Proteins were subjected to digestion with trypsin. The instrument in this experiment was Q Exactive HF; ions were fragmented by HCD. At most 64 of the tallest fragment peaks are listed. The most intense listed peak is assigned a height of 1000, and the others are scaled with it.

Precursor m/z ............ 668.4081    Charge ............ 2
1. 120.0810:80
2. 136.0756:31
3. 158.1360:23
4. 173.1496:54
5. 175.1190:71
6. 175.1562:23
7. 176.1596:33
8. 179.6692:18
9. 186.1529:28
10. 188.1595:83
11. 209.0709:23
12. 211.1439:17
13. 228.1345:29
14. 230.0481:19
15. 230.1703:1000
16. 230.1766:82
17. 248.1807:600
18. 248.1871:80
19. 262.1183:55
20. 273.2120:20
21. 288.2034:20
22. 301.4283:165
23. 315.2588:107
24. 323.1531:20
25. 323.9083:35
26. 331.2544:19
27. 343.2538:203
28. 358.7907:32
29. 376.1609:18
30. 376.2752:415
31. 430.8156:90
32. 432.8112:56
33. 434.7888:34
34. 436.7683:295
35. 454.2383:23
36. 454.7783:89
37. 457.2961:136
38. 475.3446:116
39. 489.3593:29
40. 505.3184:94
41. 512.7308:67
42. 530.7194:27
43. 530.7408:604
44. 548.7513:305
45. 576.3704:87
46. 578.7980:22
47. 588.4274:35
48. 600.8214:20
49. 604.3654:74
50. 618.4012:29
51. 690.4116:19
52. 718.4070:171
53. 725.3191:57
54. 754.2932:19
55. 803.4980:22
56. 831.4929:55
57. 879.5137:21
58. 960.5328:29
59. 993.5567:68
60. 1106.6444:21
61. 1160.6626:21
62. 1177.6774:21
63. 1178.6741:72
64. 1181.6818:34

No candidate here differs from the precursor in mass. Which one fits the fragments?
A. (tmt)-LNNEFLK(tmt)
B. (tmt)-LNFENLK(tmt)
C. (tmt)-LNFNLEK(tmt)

C

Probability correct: 0.99
Explained peaks: 376.2752 y1, 505.3184 y2, 618.4012 y3, 879.5137 y5, 993.5567 y6, 343.2538 b1, 457.2961 b2, 604.3654 b3, 718.4070 b4, 831.4929 b5, 960.5328 b6, 315.2588 a1, 576.3704 a3, 690.4116 a4, 803.4980 a5, 376.1609 int. NFN, 120.0810 imm F, 230.1703 cleaved tag